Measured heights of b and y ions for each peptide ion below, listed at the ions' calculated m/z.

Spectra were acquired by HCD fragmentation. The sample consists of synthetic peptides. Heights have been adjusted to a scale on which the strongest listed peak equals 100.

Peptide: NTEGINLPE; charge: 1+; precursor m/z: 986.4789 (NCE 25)
216.098	4	b2
245.113	25	y2
345.140	2	b3
358.197	4	y3
402.162	12	b4
472.240	5	y4
515.246	14	b5
585.324	1	y5
629.289	27	b6
642.346	1	y6
742.373	100	b7
771.388	1	y7
839.426	2	b8
872.436	1	y8

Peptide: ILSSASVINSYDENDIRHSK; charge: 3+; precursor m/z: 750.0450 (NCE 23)
147.113	4	y1
227.175	39	b2
314.207	5	b3
472.277	2	b5
739.337	12	y12++
795.879	13	y13++
845.413	8	y14++
888.929	23	y15++
924.448	15	y16++
967.964	19	y17++
1011.480	100	y18++
1068.022	8	y19++

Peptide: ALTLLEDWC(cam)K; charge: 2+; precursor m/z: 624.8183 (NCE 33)
147.113	9	y1
185.128	53	b2
286.176	44	b3
307.143	39	y2
399.260	10	b4
425.692	3	y6++
482.234	1	y7++
493.223	34	y3
512.344	2	b5
532.758	1	y8++
608.250	30	y4
737.292	60	y5
850.376	100	y6
963.460	35	y7
1064.508	51	y8
1102.524	1	b9
1177.592	1	y9

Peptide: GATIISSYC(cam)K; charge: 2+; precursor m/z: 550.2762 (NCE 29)
129.066	17	b2
147.113	30	y1
230.114	41	b3
307.143	17	y2
343.198	24	b4
379.181	2	y6++
435.723	10	y7++
470.207	9	y3
486.247	4	y8++
557.239	17	y4
644.271	67	y5
757.355	100	y6
870.439	36	y7
971.487	10	y8